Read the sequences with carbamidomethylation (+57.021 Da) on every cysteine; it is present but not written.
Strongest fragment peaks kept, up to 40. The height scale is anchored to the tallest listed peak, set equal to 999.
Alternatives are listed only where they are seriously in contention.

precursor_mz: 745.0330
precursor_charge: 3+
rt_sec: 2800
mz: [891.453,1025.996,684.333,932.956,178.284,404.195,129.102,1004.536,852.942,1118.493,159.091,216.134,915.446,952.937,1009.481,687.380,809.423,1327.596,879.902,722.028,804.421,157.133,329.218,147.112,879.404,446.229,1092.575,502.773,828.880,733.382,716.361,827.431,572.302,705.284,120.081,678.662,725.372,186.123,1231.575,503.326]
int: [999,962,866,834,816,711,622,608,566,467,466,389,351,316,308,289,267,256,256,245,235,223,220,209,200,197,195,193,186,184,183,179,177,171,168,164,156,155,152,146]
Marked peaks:
mz,ion
147.11,y1 +K
404.20,y3 +PC
705.28,y6 +EGD
1327.60,y12
828.88,y15^2 +SEL
879.40,y16^2 +T
952.94,y17^2 +F
1009.48,y18^2 +L
216.13,b2 +SK
329.22,b3 +L
915.45,b17^2
129.10,y1-H2O
120.08,imm(F)
879.90,y16^2 isotope
Possible identities:
  SKLFTSELGVTEHVEGDPCK (90%)
Formula: C96H153N25O34S | Monoisotopic mass: 2232.0732 Da | Mass error: +1.8 ppm | Share of listed intensity explained: 31% | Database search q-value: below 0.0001 | Neutral mass: 2232.077 Da | Residues the ladder does not order: S1-K2, S6-L8, G9-V14, E15-D17, P18-C19

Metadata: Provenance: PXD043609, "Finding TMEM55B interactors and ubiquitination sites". In terms of species, the sample is from Homo sapiens. Sample details: strain: U2OS; material: cells; genotype: overexpression of TMEM55B-GFP; extract: GFP immunoprecipitation, gel bands. Digestion was done with trypsin. MS2 spectra: HCD, acquired on Orbitrap Fusion Lumos.